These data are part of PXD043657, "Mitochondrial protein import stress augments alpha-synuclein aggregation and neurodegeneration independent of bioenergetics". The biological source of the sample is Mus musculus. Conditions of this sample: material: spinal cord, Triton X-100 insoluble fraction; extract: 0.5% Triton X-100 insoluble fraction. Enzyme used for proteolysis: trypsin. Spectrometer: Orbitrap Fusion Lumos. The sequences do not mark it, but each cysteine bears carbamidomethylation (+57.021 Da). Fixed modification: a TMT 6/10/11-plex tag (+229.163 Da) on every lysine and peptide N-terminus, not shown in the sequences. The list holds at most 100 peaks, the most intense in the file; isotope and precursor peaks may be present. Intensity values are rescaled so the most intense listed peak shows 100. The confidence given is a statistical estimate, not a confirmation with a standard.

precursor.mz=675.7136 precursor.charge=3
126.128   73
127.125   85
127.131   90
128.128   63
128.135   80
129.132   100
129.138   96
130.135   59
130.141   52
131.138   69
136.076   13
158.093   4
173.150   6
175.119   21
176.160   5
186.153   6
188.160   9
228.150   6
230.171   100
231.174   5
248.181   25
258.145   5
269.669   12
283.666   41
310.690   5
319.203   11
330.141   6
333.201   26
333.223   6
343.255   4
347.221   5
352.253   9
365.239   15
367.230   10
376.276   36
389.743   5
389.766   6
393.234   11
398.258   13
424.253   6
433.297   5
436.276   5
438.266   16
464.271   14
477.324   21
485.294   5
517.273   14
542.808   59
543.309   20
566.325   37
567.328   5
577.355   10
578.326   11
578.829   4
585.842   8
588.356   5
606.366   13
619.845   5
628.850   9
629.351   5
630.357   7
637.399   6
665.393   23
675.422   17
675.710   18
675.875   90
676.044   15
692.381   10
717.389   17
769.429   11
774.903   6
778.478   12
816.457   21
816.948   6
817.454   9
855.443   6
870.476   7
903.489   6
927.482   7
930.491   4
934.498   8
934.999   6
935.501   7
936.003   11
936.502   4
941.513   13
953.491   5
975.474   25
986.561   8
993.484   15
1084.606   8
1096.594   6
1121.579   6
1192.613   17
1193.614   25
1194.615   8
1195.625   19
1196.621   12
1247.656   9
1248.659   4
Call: HAQVISSSGIVSLGIGDR
ID confidence: 99%
Mods: only the fixed ones | Chemical formula: C84[13C]4H150N25[15N]O28 | Monoisotopic mass: 2024.1217 Da | Matched intensity: 62% | Bonds covered: 12 of 17 | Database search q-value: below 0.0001 | Taxon: Mus musculus | Neutral mass: 2024.119 Da
Explained peaks:
- cleaved tag, 230.17
- reporter ion, 129.13
- reporter ion, 129.14
- reporter ion, 127.13
- reporter ion, 127.13
- reporter ion, 128.14
- reporter ion, 126.13
- reporter ion, 131.14
- reporter ion, 128.13
- reporter ion, 130.14
- reporter ion, 130.14
- b3++, 283.67
- b3, 566.33
- b4++, 333.20
- b4, 665.39
- y8, 816.46
- y1, 175.12
- precursor+++, 675.71
- y7, 717.39
- b2, 438.27
- precursor+++ iso1, 676.04
- y5, 517.27
- b5, 778.48
- b1, 367.23
- y13, 1247.66
- y8 iso1, 817.45
- y10, 986.56
- y6, 630.36
- b9, 1096.59
- b6-H2O++, 424.25
- a4, 637.40
- y3-NH3, 330.14
- b5++, 389.74
- cleaved tag iso1, 231.17
- b3 iso1, 567.33
- int SGI, 258.15
- y1-NH3, 158.09
- y13 iso1, 1248.66